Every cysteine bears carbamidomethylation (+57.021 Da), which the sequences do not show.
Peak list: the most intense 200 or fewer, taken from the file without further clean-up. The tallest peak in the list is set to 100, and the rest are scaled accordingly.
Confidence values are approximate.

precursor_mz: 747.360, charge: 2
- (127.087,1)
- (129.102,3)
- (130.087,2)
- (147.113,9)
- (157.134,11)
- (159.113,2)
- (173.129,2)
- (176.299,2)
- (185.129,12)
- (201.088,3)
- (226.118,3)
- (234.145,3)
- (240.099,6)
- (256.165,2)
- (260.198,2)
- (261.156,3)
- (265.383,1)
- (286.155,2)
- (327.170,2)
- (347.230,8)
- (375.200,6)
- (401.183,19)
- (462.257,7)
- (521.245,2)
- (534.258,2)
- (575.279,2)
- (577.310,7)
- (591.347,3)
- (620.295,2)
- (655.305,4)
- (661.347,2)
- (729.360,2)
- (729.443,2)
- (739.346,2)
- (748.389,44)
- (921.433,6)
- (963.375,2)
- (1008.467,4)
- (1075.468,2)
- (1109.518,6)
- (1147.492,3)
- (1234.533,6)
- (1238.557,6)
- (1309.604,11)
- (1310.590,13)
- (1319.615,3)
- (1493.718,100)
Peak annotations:
parent 1493.718
b2 185.129
a2 157.134
y11 1309.604
y1 147.113
y3 347.230
y7 921.433
y10 1238.557
y9 1109.518
b11 1234.533
y11++ 655.305
y8 1008.467
y1-H2O 129.102
b10 1147.492
y2 260.198
b3 256.165
y1-NH3 130.087
Rank 1: ALAETSPYYESLK, carrying a sodium ion in place of a proton (+21.982 Da) at an undetermined site
Conf.: 90%
Taxon: Trichoplusia ni

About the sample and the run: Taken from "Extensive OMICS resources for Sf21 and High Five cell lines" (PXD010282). The study's record names Spodoptera frugiperda and Trichoplusia ni. Recorded for this sample: strain: High Five; material: cells; extract: tryptic peptides, high pH reversed-phase prefractionated; method: MaxQuant Andromeda peak list, HCD FTMS. Proteolysis: trypsin. Fragment m/z values are singly charged equivalents where a charge could be assigned, and as recorded otherwise.